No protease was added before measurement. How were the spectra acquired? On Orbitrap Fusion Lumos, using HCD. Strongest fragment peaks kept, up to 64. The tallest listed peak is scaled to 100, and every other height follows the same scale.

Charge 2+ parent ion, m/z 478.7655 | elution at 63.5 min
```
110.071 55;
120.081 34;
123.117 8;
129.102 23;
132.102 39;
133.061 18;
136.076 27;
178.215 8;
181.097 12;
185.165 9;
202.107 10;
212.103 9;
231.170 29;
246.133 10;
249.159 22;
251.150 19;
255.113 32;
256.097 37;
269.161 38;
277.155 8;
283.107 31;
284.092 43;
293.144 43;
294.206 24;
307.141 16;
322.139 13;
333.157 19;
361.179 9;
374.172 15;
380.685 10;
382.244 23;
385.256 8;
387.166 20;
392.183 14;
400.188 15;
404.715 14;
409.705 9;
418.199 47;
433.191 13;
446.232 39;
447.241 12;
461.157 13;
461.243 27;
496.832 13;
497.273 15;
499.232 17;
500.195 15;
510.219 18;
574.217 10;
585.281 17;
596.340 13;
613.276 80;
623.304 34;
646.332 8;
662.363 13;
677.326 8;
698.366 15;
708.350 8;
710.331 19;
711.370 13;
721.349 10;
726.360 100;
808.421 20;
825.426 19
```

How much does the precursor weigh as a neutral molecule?
The m/z less the proton mass (1.00728), all multiplied by 2, is 955.516 Da.

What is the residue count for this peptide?
Residues: 9.

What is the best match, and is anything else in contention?
AHSM[Oxidation]GIIVL
Chance of being right: 99%
Lower-ranked matches: none

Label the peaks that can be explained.
y1 at 132.102; y2 at 231.170; b5 at 500.195; b6 at 613.276; b6²⁺ at 307.141; b7 at 726.360; b8 at 825.426; b7-CH4SO at 662.363; b7-H2O at 708.350; a6 at 585.281; a7 at 698.366; imm H at 110.071